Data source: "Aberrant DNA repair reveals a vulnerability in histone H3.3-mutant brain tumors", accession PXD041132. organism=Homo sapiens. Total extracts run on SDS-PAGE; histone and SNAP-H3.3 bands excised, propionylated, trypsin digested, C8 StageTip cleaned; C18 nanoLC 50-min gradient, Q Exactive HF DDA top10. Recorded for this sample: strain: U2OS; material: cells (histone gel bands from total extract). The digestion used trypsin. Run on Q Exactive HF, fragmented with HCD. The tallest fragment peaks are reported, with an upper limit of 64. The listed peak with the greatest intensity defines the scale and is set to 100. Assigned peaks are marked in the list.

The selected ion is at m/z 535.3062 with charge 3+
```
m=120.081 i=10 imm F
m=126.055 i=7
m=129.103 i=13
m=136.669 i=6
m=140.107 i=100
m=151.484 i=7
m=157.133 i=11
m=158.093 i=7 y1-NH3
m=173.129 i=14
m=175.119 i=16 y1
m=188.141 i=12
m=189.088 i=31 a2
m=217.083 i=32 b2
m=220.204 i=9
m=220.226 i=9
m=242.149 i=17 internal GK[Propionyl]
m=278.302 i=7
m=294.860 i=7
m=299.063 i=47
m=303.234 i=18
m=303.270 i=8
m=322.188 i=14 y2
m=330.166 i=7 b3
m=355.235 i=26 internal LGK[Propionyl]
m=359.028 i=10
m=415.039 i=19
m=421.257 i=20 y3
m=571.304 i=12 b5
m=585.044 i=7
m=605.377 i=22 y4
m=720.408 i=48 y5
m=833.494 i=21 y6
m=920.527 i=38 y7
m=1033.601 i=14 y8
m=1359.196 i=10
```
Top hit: SELGK[Propionyl]LSLDK[Propionyl]VFR
Confidence: 0.90
Elemental formula: C73H122N18O22; Error: -0.8 ppm; Cleavages seen: 10 of 12; Protein match: Stomatin-like protein 2, mitochondrial (STOML2, Q9UJZ1); Organism: Homo sapiens; Measured neutral mass: 1602.897 Da; Order not fixed by the main ion series: S1-E2, G4-K5